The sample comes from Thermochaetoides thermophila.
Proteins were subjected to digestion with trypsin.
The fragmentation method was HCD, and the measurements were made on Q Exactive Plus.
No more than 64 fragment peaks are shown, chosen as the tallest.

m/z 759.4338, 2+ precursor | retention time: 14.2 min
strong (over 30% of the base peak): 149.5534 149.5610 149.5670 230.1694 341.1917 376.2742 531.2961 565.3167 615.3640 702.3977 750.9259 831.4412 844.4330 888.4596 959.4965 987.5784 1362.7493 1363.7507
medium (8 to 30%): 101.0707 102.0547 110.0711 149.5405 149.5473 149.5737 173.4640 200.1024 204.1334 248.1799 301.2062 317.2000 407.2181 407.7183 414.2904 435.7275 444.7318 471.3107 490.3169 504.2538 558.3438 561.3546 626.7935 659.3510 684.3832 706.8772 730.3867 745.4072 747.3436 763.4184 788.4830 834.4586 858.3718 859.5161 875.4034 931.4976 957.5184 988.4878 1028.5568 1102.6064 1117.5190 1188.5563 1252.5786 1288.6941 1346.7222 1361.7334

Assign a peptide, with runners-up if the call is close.
[TMT6plex]-SVDQANLANK[TMT6plex]
Posterior probability: 99%
Could also be: none

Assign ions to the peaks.
y1 +K[TMT6plex]	376.2742
y2 +N	490.3169
y3 +A	561.3546
y5 +NL	788.4830
y6 +A	859.5161
y7 +Q	987.5784
y8 +D	1102.6064
b1 +[TMT6plex]-S	317.2000
b3 +VD	531.2961
b4 +Q	659.3510
b5 +A	730.3867
b6 +N	844.4330
b7 +L	957.5184
b8 +A	1028.5568
a5	702.3977
precursor-NH3++	750.9259
immonium Q	101.0707
tag ion	230.1694

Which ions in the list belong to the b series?
b1, b3, b4, b5, b6, b7 and b8.

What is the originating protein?
5'-3' exoribonuclease (CTHT_0008830, G0S058, Chaetomium thermophilum), residues 485 to 494.

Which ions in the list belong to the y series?
y1, y2, y3, y5, y6, y7 and y8.

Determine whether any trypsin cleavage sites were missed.
No site was missed.